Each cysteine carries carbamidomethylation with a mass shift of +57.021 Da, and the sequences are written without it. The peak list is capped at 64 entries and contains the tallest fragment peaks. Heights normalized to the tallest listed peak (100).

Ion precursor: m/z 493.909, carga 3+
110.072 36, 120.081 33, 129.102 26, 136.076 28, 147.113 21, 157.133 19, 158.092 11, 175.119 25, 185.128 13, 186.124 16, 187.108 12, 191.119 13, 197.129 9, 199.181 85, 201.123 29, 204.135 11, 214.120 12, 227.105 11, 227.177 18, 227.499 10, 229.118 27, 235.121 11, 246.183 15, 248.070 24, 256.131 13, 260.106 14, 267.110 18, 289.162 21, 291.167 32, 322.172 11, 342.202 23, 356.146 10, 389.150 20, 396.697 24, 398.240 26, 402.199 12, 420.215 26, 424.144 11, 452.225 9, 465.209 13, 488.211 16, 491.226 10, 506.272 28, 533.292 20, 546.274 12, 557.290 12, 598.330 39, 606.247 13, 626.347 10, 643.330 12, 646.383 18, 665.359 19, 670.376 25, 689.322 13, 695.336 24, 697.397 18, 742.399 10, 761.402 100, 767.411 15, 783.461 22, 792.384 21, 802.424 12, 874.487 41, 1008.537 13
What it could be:
#1 VCLDLSPGYDNVK (prob. 90%)
Modified residues: only the fixed ones
Formula: C64H102N16O22S
Backbone bonds with an ion: 5 of 12
From protein: Alpha-2-macroglobulin like 1 (A2ML1, F1MB32)
Protein positions: 41-53
Protein's organism: Bos taurus
Annotated peaks:
136.076,Imm-Y
129.102,y1-18
695.336,y6
396.697,y7^2
792.384,y7
147.113,y1
246.183,y2
260.106,b2
Likely co-fragmented peptide: ILDLIESGK/2 at m/z 494.29, with y2 204.135, b2 227.177, y3 291.167, b3 342.202, y5 533.292, y7 761.402, y8 874.487

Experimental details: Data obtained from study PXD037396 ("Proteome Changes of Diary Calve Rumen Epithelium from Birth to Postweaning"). Species sampled: Bos taurus. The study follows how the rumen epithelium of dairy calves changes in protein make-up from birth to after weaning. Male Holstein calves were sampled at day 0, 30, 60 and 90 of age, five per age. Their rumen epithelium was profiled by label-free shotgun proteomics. Conditions of this sample: strain: Holstein; material: rumen epithelium. Proteolytic enzyme: trypsin. Which instrument and fragmentation? Q Exactive HF and HCD.